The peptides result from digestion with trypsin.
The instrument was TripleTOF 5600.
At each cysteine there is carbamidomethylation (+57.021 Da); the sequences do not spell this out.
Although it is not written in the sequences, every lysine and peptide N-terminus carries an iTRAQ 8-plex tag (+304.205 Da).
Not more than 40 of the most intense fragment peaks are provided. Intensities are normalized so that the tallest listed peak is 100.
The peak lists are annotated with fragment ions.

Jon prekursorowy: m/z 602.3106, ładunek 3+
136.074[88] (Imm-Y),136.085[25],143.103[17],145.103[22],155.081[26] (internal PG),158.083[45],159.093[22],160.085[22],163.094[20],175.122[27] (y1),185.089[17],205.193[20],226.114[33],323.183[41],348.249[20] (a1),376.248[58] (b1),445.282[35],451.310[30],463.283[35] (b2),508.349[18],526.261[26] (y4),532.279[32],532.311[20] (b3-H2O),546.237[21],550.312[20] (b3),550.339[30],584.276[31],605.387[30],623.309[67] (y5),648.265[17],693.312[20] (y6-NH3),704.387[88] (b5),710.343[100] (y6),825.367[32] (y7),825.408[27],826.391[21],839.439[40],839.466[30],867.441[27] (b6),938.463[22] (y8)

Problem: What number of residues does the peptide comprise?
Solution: 14 residues in total.

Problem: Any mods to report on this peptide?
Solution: Modifications to report: none.

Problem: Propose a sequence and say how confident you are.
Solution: ASSPGYIDSPTYSR
Confidence: 0.90

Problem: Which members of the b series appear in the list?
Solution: b1, b2, b3, b5 and b6.

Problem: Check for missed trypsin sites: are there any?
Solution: There are none.

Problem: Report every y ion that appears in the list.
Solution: y1, y4, y5, y6, y7 and y8.

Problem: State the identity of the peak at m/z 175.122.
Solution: m/z 175.122: y1, the last residue (R), charge 1+.